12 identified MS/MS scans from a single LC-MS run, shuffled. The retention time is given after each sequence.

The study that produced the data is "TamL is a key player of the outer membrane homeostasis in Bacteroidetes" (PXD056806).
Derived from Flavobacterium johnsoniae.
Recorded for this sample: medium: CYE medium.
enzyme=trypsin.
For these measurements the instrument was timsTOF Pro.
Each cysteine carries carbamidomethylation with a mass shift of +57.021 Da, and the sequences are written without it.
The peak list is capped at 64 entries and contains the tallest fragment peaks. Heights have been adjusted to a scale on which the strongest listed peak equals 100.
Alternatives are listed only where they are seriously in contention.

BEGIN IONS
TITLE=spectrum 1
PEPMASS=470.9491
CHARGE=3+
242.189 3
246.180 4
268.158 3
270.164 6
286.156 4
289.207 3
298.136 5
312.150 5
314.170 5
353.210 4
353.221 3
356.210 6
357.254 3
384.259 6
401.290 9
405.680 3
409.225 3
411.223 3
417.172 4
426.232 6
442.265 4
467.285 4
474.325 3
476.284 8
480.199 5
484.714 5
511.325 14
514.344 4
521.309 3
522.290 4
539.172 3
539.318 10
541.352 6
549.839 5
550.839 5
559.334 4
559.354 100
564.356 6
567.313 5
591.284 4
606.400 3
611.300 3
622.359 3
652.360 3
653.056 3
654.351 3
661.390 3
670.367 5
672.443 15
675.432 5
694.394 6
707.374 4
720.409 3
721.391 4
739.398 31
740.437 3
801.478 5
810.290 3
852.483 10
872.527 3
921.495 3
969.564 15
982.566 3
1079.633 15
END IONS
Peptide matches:
* AEIKPAEISAILR (0.99)
Peak assignments:
559.35 y5
739.40 b7
672.44 y6
969.56 y9
511.33 a5
852.48 b8
539.32 b5
401.29 y3
476.28 y9-H2O 2+
541.35 y5-H2O
270.16 b5 2+
384.26 y3-NH3
426.23 int(KPAE)
801.48 y7
314.17 b3
522.29 b5-NH3
442.27 b4
721.39 b7-H2O
872.53 y8
411.22 int(PAEI)
661.39 y12-H2O 2+
921.50 b9-H2O
521.31 b5-H2O
Elution time: 63.2 minutes

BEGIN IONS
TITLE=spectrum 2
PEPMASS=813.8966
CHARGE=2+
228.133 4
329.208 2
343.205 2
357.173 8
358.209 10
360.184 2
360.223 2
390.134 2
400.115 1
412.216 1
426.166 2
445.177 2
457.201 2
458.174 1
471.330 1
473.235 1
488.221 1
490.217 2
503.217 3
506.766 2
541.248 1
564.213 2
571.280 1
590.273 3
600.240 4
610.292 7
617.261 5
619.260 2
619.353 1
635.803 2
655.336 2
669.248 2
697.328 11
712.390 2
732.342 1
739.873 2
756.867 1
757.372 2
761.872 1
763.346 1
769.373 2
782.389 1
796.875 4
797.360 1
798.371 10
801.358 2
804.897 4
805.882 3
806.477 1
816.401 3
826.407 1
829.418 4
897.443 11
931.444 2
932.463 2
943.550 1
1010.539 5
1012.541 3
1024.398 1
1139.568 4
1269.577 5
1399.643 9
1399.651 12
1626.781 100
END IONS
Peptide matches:
* NLEMEIVTSHDPNK (0.99)
Peak assignments:
1626.78 precursor
1399.65 y12
697.33 y6
897.44 y8
358.21 y3
798.37 y7
357.17 b3
610.29 y5
1269.58 b11
617.26 b5
1010.54 y9
829.42 b7
1139.57 y10
228.13 b2
600.24 b5-NH3
804.90 precursor-H2O 2+
503.22 int(LEME)
635.80 y11 2+
390.13 int(EME)
757.37 y13 2+ isotope
488.22 b4
756.87 y13 2+
473.24 y4
Elution time: 46.7 minutes

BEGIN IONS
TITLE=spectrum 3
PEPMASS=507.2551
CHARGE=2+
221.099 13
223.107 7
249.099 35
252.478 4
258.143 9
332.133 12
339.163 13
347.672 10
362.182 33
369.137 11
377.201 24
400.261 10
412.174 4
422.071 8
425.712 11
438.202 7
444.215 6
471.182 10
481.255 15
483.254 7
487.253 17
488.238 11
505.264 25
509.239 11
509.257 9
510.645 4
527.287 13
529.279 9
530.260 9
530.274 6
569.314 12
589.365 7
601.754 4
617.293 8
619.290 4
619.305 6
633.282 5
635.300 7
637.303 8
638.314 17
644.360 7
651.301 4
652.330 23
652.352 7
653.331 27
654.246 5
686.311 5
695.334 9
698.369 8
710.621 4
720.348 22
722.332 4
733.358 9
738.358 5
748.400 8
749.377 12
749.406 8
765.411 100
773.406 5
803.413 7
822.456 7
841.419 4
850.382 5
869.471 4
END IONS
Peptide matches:
* [Gln->pyro-Glu]-QHLFQTEK (0.99)
Peak assignments:
765.41 y6
249.10 b2
362.18 b3
505.26 y4
377.20 y3
652.33 y5
720.35 b6-H2O
487.25 y4-H2O
481.26 a4
221.10 a2
488.24 y4-NH3
258.14 y2-H2O
509.26 b4
637.30 b5
748.40 y6-NH3
635.30 y5-NH3
619.31 b5-H2O
850.38 b7-NH3
738.36 b6
Elution time: 30.3 minutes

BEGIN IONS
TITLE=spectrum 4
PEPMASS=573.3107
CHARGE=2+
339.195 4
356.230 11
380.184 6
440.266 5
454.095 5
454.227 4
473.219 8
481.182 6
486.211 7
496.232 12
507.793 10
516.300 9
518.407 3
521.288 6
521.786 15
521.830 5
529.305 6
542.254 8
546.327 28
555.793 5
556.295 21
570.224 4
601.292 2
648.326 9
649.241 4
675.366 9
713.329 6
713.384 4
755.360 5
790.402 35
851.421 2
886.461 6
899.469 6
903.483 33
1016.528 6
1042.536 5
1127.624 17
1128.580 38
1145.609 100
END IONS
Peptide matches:
* NKLDELNATK (0.99)
Peak assignments:
790.40 y7
903.48 y8
546.33 y5
356.23 b3
516.30 y9 2+
675.37 y6
886.46 y8-NH3
529.31 y5-NH3
713.38 b6
454.23 b4-NH3
Elution time: 16.2 minutes

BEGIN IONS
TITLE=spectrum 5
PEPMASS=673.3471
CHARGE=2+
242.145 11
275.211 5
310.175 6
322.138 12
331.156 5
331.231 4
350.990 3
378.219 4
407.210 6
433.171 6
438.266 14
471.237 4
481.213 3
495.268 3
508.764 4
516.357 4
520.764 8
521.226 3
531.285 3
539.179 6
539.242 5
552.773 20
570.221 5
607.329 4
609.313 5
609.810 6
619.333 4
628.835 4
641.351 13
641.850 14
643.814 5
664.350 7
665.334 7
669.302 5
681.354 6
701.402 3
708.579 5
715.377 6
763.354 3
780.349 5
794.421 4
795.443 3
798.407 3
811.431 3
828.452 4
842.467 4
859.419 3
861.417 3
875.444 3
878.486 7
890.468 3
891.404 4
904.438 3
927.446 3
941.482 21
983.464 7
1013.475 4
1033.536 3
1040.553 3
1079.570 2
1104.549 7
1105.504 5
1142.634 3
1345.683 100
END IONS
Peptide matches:
* AGLYM[Oxidation]IDQYKK (0.99)
Peak assignments:
1345.68 precursor
941.48 y7
552.77 y8 2+
438.27 y3
1104.55 y8
664.35 precursor-H2O 2+
665.33 b6
609.81 y9 2+ isotope
681.35 y5
275.21 y2
609.31 y9 2+
780.35 b7
471.24 y7 2+
891.40 b8-NH3
481.21 int(GLYM[Oxidation])
Elution time: 40.8 minutes

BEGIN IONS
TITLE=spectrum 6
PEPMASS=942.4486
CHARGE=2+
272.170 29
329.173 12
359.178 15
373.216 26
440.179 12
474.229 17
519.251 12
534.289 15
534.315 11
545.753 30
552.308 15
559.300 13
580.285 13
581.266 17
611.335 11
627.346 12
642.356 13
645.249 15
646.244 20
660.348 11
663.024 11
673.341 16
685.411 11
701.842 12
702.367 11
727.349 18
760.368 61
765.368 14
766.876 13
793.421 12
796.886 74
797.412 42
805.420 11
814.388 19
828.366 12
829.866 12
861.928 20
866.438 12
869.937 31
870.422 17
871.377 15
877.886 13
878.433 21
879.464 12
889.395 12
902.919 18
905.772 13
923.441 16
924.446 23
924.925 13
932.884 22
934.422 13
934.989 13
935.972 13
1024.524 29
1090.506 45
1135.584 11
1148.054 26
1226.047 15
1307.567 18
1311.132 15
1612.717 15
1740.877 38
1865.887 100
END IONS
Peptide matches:
* QYPDGTSLVYSNWTPR (0.99)
Peak assignments:
796.89 y14 2+
760.37 y6
272.17 y2
373.22 y3
878.43 y15 2+
1307.57 b12-H2O
923.44 y7
673.34 y5
1612.72 b14
645.25 b6-NH3
559.30 y4
1135.58 y9
Elution time: 66.1 minutes

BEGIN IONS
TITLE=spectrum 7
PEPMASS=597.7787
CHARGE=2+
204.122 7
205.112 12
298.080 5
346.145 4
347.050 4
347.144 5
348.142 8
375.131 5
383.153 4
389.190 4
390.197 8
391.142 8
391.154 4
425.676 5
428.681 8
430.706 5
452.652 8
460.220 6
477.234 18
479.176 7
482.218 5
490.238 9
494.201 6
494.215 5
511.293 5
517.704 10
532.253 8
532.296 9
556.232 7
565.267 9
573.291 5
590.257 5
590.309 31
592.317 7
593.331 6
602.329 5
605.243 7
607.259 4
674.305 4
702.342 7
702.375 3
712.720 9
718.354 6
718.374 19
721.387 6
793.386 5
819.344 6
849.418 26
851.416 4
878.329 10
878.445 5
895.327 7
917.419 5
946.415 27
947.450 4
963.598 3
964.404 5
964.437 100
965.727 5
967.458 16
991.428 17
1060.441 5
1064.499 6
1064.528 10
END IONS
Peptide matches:
* MVDMQLSNEK (0.99)
Peak assignments:
964.44 y8
590.31 y5
946.42 y8-H2O
849.42 y7
718.37 y6
477.23 y4
532.25 y9 2+
390.20 y3
605.24 b5
460.22 int(MQLS)
375.13 int(DMQ)
573.29 y5-NH3
346.15 b3
Elution time: 33.1 minutes

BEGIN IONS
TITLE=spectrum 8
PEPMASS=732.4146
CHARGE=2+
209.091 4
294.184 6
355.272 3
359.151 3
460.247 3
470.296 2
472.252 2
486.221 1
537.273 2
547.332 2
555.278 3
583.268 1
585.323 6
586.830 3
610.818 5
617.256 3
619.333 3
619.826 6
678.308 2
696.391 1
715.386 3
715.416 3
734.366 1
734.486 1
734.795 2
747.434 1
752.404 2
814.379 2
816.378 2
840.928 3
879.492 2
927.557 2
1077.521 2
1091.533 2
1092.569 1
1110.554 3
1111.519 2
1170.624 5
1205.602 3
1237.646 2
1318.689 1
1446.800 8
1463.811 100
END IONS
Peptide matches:
* ILKDDKTLNEFK (0.90)
Peak assignments:
1463.81 precursor
294.18 y2
585.32 b5
610.82 y10-NH3 2+
1170.62 b10
619.33 y10 2+
555.28 y9 2+
355.27 b3
1091.53 y9-H2O
470.30 b4
537.27 y4
879.49 y7
927.56 b8
1237.65 y10
734.37 y6-NH3
696.39 b6-NH3
Elution time: 29.9 minutes

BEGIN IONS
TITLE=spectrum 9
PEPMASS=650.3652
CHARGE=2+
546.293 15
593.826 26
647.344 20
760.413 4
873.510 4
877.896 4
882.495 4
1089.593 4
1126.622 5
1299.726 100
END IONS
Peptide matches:
* LPSELLTQKDR (0.99)
Peak assignments:
1299.73 precursor
593.83 y10 2+
647.34 y5
546.29 y4
873.51 y7
882.50 b8
1089.59 y9
Elution time: 34.5 minutes

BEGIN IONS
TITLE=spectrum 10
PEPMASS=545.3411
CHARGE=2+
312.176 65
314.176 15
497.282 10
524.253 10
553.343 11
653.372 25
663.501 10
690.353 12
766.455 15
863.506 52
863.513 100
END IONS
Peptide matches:
* LLPLLLDHR (0.99)
Peak assignments:
863.51 y7
312.18 y2
653.37 y5
766.46 y6
Elution time: 65.2 minutes

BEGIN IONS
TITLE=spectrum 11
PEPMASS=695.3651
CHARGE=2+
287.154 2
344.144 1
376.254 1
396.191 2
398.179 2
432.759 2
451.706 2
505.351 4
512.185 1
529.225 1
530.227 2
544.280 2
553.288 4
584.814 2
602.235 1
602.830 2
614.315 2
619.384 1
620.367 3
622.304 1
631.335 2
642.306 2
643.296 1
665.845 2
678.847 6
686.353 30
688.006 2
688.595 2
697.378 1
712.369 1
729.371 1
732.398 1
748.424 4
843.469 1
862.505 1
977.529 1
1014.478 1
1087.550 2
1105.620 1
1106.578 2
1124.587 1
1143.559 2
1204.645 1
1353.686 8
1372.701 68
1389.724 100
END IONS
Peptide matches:
* QGVEDLEDKKTK (0.99)
Peak assignments:
1389.72 precursor
686.35 precursor-H2O 2+
553.29 y9 2+
748.42 y6
602.83 y10 2+
614.32 a6
544.28 y9-H2O 2+
396.19 b4-H2O
1087.55 y9-H2O
642.31 b6
631.34 y11 2+
1014.48 b9
622.30 b11 2+
376.25 y3
529.23 b5
1204.65 y10
619.38 y5
Elution time: 11.2 minutes

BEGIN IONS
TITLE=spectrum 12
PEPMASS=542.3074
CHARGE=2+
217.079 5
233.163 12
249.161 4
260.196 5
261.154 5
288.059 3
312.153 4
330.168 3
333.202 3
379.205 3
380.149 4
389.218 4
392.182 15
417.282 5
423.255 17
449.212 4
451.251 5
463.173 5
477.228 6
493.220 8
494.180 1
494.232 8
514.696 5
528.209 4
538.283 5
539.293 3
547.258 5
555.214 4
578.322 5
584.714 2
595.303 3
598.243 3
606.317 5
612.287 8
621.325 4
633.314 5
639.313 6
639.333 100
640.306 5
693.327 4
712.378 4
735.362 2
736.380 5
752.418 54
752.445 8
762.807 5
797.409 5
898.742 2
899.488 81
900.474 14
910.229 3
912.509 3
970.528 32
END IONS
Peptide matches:
* LAFITDYLK (0.99)
Peak assignments:
639.33 y5
899.49 y7
752.42 y6
970.53 y8
423.26 y3
392.18 int(DYL)
538.28 y4
260.20 y2
217.08 int(TD)
312.15 int(ITD-H2O)
621.33 y5-H2O
330.17 int(ITD)
Elution time: 74.3 minutes